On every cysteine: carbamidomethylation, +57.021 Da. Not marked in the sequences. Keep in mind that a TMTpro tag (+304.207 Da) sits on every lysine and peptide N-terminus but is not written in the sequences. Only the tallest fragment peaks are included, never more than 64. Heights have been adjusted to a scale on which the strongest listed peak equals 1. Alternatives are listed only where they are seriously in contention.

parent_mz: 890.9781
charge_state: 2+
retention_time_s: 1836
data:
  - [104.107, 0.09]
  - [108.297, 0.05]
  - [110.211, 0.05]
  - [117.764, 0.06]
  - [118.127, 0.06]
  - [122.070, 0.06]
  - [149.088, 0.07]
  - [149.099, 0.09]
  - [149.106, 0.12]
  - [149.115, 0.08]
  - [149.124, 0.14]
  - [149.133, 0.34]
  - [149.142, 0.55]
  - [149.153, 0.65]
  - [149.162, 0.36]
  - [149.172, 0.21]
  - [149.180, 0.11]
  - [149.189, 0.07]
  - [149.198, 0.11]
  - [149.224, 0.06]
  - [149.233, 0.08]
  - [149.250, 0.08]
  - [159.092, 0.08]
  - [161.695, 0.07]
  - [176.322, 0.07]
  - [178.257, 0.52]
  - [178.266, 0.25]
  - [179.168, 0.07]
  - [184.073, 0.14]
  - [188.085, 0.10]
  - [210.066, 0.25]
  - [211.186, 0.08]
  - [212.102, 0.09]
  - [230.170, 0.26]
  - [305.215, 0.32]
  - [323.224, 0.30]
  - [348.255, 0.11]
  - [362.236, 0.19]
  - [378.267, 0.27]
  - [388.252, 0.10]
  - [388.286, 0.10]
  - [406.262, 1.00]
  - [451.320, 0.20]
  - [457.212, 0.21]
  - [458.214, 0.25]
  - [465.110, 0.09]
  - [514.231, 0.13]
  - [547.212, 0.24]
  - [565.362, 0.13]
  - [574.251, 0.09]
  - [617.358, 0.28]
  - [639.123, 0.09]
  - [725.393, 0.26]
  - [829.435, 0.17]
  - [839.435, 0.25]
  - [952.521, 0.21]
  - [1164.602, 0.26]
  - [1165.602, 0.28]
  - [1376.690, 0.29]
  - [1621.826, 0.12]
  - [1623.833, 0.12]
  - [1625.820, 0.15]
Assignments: y1 +K at 451.320; y2 +N at 565.362; y3 +C at 725.393; y4 +N at 839.435; y5 +I at 952.521; y7 +PD at 1164.602; b1 +T at 406.262; b3 +PN at 617.358; b5 +PD at 829.435; a1 at 378.267; tag ion at 305.215; y7 M+1 at 1165.602
Sequences that fit:
1. TPNPDINCNK (0.99)
Modifications: only the fixed ones
Molecular formula: C63[13C]14H127N17[15N]4O24S
Calculated monoisotopic mass: 1779.9435 Da
Bonds covered: 7 of 9
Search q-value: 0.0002
Source protein: Mitochondrial tRNA-specific 2-thiouridylase 1 (Trmu, Q9DAT5)
Species: Mus musculus
Neutral mass: 1779.942 Da

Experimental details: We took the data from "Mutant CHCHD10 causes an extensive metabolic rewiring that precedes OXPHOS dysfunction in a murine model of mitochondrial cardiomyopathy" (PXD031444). Sample: Mus musculus. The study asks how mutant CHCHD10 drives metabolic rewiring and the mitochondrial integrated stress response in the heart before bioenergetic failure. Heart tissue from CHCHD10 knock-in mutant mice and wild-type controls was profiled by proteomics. Protease: trypsin. The instrument in this experiment was Orbitrap Fusion Lumos; ions were fragmented by HCD.